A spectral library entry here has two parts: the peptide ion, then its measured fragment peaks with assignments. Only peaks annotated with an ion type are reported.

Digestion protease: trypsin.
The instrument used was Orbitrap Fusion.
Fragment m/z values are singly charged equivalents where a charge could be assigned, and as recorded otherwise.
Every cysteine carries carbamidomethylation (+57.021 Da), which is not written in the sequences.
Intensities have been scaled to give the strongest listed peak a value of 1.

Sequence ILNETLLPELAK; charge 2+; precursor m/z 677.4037
102.055 | 0.13 "immonium E"
129.103 | 0.20 "y1-18"
147.113 | 0.15 "y1"
199.180 | 0.89 "a2"
200.139 | 0.10 "y2-18"
201.124 | 0.08 "y2-17"
218.150 | 0.07 "y2"
227.102 | 0.12 "int PE"
227.177 | 0.41 "b2"
228.134 | 0.14 "int LN"
244.093 | 0.20 "int NE"
331.233 | 0.11 "y3"
341.219 | 0.12 "b3"
411.221 | 0.13 "int PELA"
557.330 | 1.00 "y5"
670.409 | 0.17 "y6"
783.492 | 0.18 "y7"
884.540 | 0.30 "y8"
1127.623 | 0.18 "y10"
Assignment confidence: 99%